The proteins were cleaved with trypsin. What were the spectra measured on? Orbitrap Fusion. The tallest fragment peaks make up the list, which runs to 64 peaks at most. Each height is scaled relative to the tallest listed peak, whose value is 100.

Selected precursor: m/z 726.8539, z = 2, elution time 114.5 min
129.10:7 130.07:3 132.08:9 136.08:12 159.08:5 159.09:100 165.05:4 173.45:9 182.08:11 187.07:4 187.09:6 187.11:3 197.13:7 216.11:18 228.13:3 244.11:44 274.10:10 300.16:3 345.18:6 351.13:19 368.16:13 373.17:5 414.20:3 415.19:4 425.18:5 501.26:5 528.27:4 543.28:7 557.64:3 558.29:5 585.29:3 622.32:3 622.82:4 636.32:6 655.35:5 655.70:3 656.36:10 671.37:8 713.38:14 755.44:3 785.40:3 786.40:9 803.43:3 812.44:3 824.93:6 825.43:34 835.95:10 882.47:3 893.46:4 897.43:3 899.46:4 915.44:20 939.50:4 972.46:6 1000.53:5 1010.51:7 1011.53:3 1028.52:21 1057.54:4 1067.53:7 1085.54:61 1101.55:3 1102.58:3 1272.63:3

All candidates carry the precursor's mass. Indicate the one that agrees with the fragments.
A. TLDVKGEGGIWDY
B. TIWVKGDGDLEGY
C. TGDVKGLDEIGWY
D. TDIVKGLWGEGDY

C, peptide TGDVKGLDEIGWY. Matched b and y fragment ions: 2 for A, 4 for B, 15 for C and 2 for D.

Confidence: 99%
Peak assignments:
182.08	y1+ +Y
368.16	y2+ +W
425.18	y3+ +G
159.08	b2+ +TG
274.10	b3+ +D
373.17	b4+ +V
501.26	b5+ +K
558.29	b6+ +G
671.37	b7+ +L
786.40	b8+ +D
915.44	b9+ +E
1028.52	b10+ +I
1085.54	b11+ +G
543.28	b11++
636.32	b12++ +W
897.43	b9-H2O+
1010.51	b10-H2O+
1067.53	b11-H2O+
345.18	a4+
1000.53	a10+
216.11	int. GW-CO
244.11	int. GW
300.16	int. EIG
136.08	imm. Y
159.09	imm. W